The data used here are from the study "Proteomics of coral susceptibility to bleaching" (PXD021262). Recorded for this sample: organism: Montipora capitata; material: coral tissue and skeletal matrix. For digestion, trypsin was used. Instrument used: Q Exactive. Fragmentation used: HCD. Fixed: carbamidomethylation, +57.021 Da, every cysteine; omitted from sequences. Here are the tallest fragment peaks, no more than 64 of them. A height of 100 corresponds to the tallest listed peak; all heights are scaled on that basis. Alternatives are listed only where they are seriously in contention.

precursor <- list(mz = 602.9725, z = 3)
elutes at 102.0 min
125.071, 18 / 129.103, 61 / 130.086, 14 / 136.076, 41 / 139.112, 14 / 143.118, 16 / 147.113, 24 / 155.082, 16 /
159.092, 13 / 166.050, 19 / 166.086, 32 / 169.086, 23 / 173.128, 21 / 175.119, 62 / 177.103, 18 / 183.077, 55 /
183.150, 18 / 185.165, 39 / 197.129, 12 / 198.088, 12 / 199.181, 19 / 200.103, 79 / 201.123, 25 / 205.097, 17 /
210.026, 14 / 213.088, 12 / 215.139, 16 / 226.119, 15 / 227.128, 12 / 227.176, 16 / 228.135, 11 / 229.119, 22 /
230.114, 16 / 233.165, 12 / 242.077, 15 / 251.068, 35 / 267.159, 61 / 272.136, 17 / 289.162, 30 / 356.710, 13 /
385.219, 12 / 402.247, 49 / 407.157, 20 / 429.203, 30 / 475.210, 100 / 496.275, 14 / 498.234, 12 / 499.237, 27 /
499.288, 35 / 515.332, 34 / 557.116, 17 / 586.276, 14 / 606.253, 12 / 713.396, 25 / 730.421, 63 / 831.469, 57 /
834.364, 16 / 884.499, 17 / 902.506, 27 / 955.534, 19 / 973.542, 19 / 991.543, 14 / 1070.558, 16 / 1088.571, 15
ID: AQFGSDLDAATQSLLNR, probability 99%
Mods: none
Mass error: +2.7 ppm
Explained intensity: 40%
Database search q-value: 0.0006
Residues whose order the peaks leave open: A1-Q2, F3-D6, Q12-S13
Peak labels: {"175.119": "y1", "183.077": "b2-NH3", "200.103": "b2", "272.136": "y2-NH3", "289.162": "y2", "356.710": "y6-H2O++", "385.219": "y3-NH3", "402.247": "y3", "407.157": "int FGSD", "515.332": "y4", "606.253": "b6", "713.396": "y6-NH3", "730.421": "y6", "831.469": "y7", "834.364": "b8", "884.499": "y8-H2O", "902.506": "y8", "955.534": "y9-H2O", "973.542": "y9", "1070.558": "y10-H2O", "1088.571": "y10"}